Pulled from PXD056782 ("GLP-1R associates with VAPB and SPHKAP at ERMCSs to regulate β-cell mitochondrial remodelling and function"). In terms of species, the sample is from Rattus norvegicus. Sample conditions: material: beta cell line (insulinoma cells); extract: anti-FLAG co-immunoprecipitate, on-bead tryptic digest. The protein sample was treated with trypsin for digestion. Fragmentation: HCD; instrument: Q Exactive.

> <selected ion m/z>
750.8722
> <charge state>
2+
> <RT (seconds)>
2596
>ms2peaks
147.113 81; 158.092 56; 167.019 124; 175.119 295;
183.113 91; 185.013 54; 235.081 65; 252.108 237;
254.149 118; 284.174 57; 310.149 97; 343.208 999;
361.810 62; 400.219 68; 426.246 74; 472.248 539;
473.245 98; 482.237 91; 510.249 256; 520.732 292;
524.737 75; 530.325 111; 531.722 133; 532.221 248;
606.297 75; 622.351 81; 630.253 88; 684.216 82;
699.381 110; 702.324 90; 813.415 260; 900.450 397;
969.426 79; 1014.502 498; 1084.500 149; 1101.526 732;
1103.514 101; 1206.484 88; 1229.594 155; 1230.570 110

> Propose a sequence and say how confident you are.
1) LSAQSNSNNIEPAR	99%

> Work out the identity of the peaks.
y3 343.208, y10 1101.526, y4 472.248, y9 1014.502, y8 900.450, y1 175.119, y7 813.415, y11 1229.594, y10-NH3 1084.500, b3-H2O 254.149, y6 699.381, b2-H2O 183.113, y11-H2O^2 606.297, b4 400.219, y1-NH3 158.092

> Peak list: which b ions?
b4.

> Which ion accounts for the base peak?
m/z: 343.208 | Ion: y3 | Description: the last 3 residues (PAR), charge 1+